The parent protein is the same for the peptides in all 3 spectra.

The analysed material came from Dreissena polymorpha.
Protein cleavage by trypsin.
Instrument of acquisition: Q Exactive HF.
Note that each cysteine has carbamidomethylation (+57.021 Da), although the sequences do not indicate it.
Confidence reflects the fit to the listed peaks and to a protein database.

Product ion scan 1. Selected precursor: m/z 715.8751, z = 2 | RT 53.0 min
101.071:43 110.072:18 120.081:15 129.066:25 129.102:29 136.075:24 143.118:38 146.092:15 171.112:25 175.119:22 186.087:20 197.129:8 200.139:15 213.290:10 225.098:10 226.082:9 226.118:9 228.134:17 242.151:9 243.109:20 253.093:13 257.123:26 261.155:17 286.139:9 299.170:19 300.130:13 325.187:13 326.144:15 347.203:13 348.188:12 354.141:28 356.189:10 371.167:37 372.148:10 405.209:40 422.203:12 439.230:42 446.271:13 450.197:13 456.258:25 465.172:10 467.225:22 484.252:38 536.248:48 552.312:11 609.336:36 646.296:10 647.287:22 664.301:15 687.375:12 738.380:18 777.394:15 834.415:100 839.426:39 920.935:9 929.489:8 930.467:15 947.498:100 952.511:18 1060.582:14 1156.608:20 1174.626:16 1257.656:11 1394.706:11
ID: AGQNIIGLQMGSNK (almost certain, 99%)
Peak labels:
* 834.415 = y8
* 947.498 = y9
* 536.248 = y5
* 101.071 = a2
* 405.209 = y4
* 484.252 = b5
* 371.167 = b4
* 129.102 = y1-H2O
* 354.141 = b4-NH3
* 257.123 = b3
* 456.258 = a5
* 129.066 = b2
* 647.287 = y6-NH3
* 467.225 = b5-NH3
* 243.109 = internal QN
* 186.087 = internal GQ
* 1156.608 = y11-H2O
* 299.170 = internal GLQ
* 261.155 = y2
* 228.134 = internal NI
* 1174.626 = y11
* 664.301 = y6
* 777.394 = y7
* 930.467 = y9-NH3
* 200.139 = internal NI-CO
* 1060.582 = y10
* 300.130 = internal GQN
* 348.188 = y3
* 646.296 = y6-H2O
* 242.151 = internal LQ
* 929.489 = y9-H2O
Looks chimeric with: VADPDHDHTGFLTEYVATR [z=3] - b2 171.112, y1 175.119, b3 286.139, y3 347.203, y4 446.271, y5 609.336, y6 738.380, y7 839.426, y8 952.511, y12 1394.706

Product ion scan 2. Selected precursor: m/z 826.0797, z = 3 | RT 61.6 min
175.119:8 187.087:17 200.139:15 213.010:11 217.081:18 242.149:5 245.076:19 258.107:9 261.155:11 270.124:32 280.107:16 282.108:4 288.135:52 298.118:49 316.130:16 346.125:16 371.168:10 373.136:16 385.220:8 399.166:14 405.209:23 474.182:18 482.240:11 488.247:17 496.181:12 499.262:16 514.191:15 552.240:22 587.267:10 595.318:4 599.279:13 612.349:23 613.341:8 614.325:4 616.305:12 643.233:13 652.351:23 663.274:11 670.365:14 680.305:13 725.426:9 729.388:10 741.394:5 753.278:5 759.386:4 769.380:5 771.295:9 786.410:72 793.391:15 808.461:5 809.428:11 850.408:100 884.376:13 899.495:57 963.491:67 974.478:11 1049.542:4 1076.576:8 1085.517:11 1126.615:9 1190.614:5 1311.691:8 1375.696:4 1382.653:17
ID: EWTDEQLKAGQNIIGLQM[Oxidation]GSNK (almost certain, 99%)
Peak labels:
* 850.408 = y8
* 786.410 = y8-CH4SO
* 963.491 = y9
* 899.495 = y17-H2O^2+
* 288.135 = a2
* 298.118 = b2-H2O
* 405.209 = y4
* 552.240 = y5
* 245.076 = internal DE
* 474.182 = internal TDEQ
* 217.081 = internal TD
* 488.247 = y5-CH4SO
* 346.125 = internal TDE
* 316.130 = b2
* 373.136 = internal DEQ
* 793.391 = y7
* 200.139 = internal KA
* 514.191 = b4-H2O
* 399.166 = b3-H2O
* 884.376 = b7-H2O
* 680.305 = y6
* 643.233 = b5-H2O
* 616.305 = y6-CH4SO
* 663.274 = y6-NH3
* 261.155 = y2
* 729.388 = y7-CH4SO
* 371.168 = internal AGQN
* 258.107 = internal EQ
* 1126.615 = y11-CH4SO
* 771.295 = b6-H2O
* 385.220 = internal KAGQ
* 1076.576 = y10
* 242.149 = internal QL
* 1190.614 = y11
* 1375.696 = y13

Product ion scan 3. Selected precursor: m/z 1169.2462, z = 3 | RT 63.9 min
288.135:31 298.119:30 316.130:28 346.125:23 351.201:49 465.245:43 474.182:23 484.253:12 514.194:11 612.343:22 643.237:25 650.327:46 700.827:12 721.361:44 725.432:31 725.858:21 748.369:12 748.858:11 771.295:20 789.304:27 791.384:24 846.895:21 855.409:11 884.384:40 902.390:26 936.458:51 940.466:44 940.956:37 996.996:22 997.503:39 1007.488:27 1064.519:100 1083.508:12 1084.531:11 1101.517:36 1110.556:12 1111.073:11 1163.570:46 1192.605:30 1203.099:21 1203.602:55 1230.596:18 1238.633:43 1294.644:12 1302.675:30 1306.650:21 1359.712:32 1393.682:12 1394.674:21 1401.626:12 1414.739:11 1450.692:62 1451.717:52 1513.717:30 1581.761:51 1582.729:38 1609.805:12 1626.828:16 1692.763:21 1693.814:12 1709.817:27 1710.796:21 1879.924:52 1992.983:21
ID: EWTDEQLKAGQNIIGLQMGSNKGASQAGQNFGK (almost certain, 99%)
Peak labels:
* 1064.519 = y11
* 1450.692 = y15
* 1203.602 = y24^2+ M+1
* 1879.924 = y19
* 1581.761 = y16
* 936.458 = y9
* 351.201 = y3
* 1163.570 = p-NH3^3+
* 650.327 = y6
* 721.361 = y7
* 940.466 = y19^2+
* 465.245 = y4
* 1238.633 = y25^2+
* 884.384 = b7-H2O
* 997.503 = y20^2+ M+1
* 1101.517 = b9
* 288.135 = a2
* 1192.605 = y12
* 1513.717 = b13
* 298.119 = b2-H2O
* 1302.675 = y26^2+
* 316.130 = b2
* 789.304 = b6
* 1007.488 = y10
* 1709.817 = y17
* 902.390 = b7
* 643.237 = b5-H2O
* 791.384 = y16^2+
* 346.125 = internal TDE
* 474.182 = internal TDEQ
* 996.996 = y20^2+
* 1306.650 = y13
* 1992.983 = y20
* 1692.763 = y17-NH3
* 846.895 = y17-NH3^2+
* 725.858 = y15^2+
* 1203.099 = y24^2+
* 771.295 = b6-H2O
* 1626.828 = b14
* 1083.508 = b9-H2O
* 1609.805 = b14-NH3
* 1393.682 = y14
* 748.369 = b13-H2O^2+
* 700.827 = b12^2+
* 1110.556 = y22^2+
* 514.194 = b4-H2O
* 855.409 = y17^2+
* 748.858 = b13-NH3^2+
* 1414.739 = y28-NH3^2+

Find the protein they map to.
Transgelin (DPMN_050046, A0A9D4CG07).

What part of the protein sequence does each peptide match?
EWTDEQLKAGQNIIGLQMGSNK (154-175), EWTDEQLKAGQNIIGLQMGSNKGASQAGQNFGK (154-186), AGQNIIGLQMGSNK (162-175).

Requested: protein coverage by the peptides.
The peptides cover 33 of the 192 residues, i.e. 17%.